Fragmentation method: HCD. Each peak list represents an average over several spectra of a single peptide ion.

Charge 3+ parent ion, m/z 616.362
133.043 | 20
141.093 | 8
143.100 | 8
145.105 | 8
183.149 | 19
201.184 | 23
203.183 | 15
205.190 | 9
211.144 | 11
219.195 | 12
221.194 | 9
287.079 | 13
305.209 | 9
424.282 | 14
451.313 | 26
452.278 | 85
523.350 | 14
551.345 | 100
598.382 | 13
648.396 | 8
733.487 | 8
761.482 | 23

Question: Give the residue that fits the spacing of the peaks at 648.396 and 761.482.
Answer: Gap of 113.086 observed, consistent with residue mass 113.084 for leucine or isoleucine (L/I).

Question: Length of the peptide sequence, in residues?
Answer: Residue count: 11.

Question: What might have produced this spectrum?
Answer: [iTRAQ8plex]-FVPILC[Carbamidomethyl]GSAFK[iTRAQ8plex] (0.99)

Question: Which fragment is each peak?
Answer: 551.345 -> b2, 452.278 -> b1, 451.313 -> y1, 761.482 -> b4, 133.043 -> C(cam) immonium, 183.149 -> internal PI-CO, 424.282 -> a1, 523.350 -> a2, 598.382 -> y2, 211.144 -> internal PI, 305.209 -> tag ion, 648.396 -> b3, 733.487 -> a4